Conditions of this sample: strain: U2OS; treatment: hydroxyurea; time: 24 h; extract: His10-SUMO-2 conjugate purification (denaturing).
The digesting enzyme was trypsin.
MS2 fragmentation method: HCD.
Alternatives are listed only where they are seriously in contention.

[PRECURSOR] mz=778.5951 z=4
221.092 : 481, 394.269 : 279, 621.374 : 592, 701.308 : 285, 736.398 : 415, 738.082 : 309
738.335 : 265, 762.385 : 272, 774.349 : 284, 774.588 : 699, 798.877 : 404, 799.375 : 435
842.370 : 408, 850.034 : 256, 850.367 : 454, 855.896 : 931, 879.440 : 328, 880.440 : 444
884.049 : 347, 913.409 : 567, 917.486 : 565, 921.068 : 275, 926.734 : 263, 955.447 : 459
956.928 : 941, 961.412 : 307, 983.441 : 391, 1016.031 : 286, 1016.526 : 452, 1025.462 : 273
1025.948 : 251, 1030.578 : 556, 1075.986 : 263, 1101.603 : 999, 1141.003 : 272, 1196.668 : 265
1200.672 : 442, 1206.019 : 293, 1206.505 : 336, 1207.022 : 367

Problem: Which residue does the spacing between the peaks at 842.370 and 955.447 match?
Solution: With a residue mass of 113.084, leucine or isoleucine (L/I) matches the gap of 113.077.

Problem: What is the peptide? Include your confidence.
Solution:
* YGLETHMETHSDNPLRC(cam)DIC(cam)C(cam)VTFR, probability 0.99

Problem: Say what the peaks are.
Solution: 221.092 is b2, 774.349 is precursor-NH3^4, 798.877 is y12^2, 799.375 is y12^2 M+1, 842.370 is y6, 850.034 is y20^3, 850.367 is y20^3 M+1, 855.896 is y13^2, 913.409 is y14^2, 926.734 is y22^3, 955.447 is y7, 956.928 is y15^2, 961.412 is b8, 983.441 is y24^3, 1025.462 is y16^2, 1075.986 is y17^2, 1206.019 is y19^2, 1206.505 is b20-H2O^2, 1207.022 is b20-NH3^2

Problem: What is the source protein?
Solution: Ras-responsive element-binding protein 1 (RREB1, Q92766), residues 221 to 245.

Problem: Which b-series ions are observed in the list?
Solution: b2 and b8.

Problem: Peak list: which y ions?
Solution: y6, y7, y12, y13, y14, y15, y16, y17, y19, y20, y22 and y24.